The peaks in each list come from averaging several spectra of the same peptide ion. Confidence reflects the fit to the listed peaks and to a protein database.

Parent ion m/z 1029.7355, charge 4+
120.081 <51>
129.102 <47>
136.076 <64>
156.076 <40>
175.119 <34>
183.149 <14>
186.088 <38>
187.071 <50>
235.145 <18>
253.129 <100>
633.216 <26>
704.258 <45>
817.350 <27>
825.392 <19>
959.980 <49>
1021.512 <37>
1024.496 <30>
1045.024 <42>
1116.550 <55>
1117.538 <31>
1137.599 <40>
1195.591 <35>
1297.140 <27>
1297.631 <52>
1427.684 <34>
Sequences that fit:
#1 DAGEEMALGQYVAGMGFSNVGLGLVHGMAHPLGAFYNTPH [fairly high]
Calculated mass: 4114.9128 Da
Explained intensity: 71%
Species: Escherichia coli
Order not shown by the fragments: D1-A2, G3-M6, G9-M15, G16-V20, G21-L22, G23-V25, H26-H30, P31-T38
Labelled peaks: y2 253.129 | Imm-Y 136.076 | y10 1116.550 | y25²⁺ 13C 1297.631 | Imm-F 120.081 | b2 187.071 | y18²⁺ 959.980 | b7 704.258 | y20²⁺ 1045.024 | y1 156.076 | int(GQ) 186.088 | y10 13C 1117.538 | y25²⁺ 1297.140 | b8 817.350 | b6 633.216 | y15²⁺ 825.392

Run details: The analysed material came from Escherichia coli. The method of fragmentation was HCD.